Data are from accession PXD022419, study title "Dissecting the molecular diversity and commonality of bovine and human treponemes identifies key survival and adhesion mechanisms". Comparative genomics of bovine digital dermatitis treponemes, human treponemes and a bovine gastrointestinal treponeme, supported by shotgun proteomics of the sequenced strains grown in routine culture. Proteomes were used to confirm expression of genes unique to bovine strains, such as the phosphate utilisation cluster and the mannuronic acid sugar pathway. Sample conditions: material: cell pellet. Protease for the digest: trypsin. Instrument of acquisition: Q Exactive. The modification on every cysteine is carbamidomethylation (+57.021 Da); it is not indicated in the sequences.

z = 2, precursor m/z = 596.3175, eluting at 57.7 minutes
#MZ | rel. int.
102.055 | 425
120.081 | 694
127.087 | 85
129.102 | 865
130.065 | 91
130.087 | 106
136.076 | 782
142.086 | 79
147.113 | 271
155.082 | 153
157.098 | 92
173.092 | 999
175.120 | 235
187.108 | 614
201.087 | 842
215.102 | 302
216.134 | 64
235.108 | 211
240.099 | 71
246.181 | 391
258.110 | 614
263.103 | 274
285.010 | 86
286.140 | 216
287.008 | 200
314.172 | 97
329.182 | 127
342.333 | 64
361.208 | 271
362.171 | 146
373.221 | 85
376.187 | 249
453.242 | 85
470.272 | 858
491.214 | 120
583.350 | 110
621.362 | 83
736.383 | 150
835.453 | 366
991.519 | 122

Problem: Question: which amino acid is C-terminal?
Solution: K, that is, lysine.

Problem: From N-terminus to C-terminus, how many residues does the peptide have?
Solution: The peptide is 11 residues long.

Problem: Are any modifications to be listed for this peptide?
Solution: No reportable modification.

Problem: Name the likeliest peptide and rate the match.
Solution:
1. AEGVVDFIDVK | 99%

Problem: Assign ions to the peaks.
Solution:
147.113: y1+ +K
246.181: y2+ +V
361.208: y3+ +D
621.362: y5+ +FI
736.383: y6+ +D
835.453: y7+ +V
201.087: b2+ +AE
258.110: b3+ +G
129.102: y1-H2O+
130.087: y1-NH3+
240.099: b3-H2O+
173.092: a2+
157.098: internal GV
187.108: internal VD-CO
215.102: internal VD
235.108: internal DF-CO
263.103: internal DF
286.140: internal EGV
314.172: internal VVD
362.171: internal VDF
376.187: internal DFI
491.214: internal DFID
102.055: imm E
120.081: imm F

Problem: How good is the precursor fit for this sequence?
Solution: The calculated m/z is 596.3164, so the error is +1.8 ppm.

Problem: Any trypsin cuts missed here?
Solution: No, none.

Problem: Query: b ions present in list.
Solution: b2 and b3.

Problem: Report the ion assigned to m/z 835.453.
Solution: Ion: y7+. m/z: 835.453. Corresponds to the last 7 residues (VDFIDVK), charge 1+.